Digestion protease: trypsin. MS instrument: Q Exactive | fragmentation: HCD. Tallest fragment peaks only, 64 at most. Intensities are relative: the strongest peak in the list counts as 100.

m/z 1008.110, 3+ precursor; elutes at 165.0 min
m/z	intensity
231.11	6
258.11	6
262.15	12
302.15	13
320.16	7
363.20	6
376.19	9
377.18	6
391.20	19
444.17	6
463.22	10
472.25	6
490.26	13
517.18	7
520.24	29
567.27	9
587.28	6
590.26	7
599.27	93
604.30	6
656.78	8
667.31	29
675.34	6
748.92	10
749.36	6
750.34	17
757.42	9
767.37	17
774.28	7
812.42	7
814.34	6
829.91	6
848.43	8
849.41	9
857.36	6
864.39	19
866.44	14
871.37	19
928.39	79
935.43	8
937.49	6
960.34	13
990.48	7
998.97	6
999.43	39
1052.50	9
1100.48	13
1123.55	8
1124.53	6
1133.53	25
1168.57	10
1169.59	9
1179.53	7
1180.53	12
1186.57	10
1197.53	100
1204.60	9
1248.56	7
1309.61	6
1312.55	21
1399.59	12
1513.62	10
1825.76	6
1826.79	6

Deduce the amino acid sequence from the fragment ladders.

The precursor at m/z 1008.110 with charge 3+ has a neutral mass of 3021.308 Da.

Beginning at water plus a proton (19.018), read the y ions from the C-terminus:
y2 262.15: +243.13 = possibly D + K, or R + S (order not shown)
y3 376.19: +114.04 = N
y4 463.22: +87.03 = S
y5 520.24: +57.02 = G
y6 667.31: +147.07 = F
y7 814.34: +147.03 = M(+15.99)
y8 871.37: +57.03 = G
y9 928.39: +57.02 = G
y10 999.43: +71.04 = A
y11 1100.48: +101.05 = T
y12 1197.53: +97.05 = P
y13 1312.55: +115.02 = D
y14 1399.59: +87.04 = S
y15 1513.62: +114.03 = N
From the final y ion to the whole peptide (MH+): 1508.70 = an open gap

b ladder, read from the N-terminal end, beginning with a proton (1.007):
b? 320.16: +319.15 = possibly R + Y (order not shown)
b? 391.20: +71.04 = A
b? 490.26: +99.06 = V
b? 604.30: +114.04 = N
b? 767.37: +163.07 = Y
b? 866.44: +99.07 = V
b? 1052.50: +186.06 = possibly W, or A + D, or E + G (order not shown)
b? 1123.55: +71.05 = A
b? 1309.61: +186.06 = possibly W, or A + D, or E + G (order not shown)

Between the cleavages of b 1309.61 and y 1513.62, by the precursor mass: 200.09 = possibly A + E (order not shown)

These singly charged ions give only part of the sequence: <gap 319.15>AVNYV<gap 186.06>A<gap 186.06><gap 200.09>NSDPTAGGM[+15.9949]FGSN<gap 243.13>.

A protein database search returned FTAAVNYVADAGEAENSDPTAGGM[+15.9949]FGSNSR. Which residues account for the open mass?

The gap of 319.15 is FTA, calculated 319.153.
The gap of 186.06 is AD, calculated 186.064.
The gap of 186.06 is GE, calculated 186.064.
The gap of 200.09 is AE, calculated 200.080.
The gap of 243.13 is SR, calculated 243.133.
Whole peptide: calculated 3021.305 Da, measured 3021.308.

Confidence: confident
Peak labels: 1197.53 y12, 599.27 y12++, 928.39 y9, 999.43 y10, 520.24 y5, 667.31 y6, 1133.53 y12-CH4SO, 1312.55 y13, 864.39 y9-CH4SO, 391.20 b4, 871.37 y8, 750.34 b7-NH3, 767.37 b7, 866.44 b8, 490.26 b5, 302.15 b3-H2O, 1100.48 y11, 262.15 y2, 1399.59 y14, 1513.62 y15, 463.22 y4, 849.41 b8-NH3, 376.19 y3, 1052.50 b10, 567.27 y12-CH4SO++, 1123.55 b11, 848.43 b8-H2O, 656.78 y13++, 935.43 y10-CH4SO, 590.26 y12-H2O++, 320.16 b3, 1179.53 y12-H2O, 1248.56 y13-CH4SO, 814.34 y7, 1309.61 b13, 377.18 internal VNY, 363.20 a4, 749.36 b7-H2O, 587.28 b6-NH3, 857.36 y17++, 444.17 internal EAEN, 231.11 b2-H2O, 472.25 b5-H2O, 604.30 b6, 258.11 internal ADA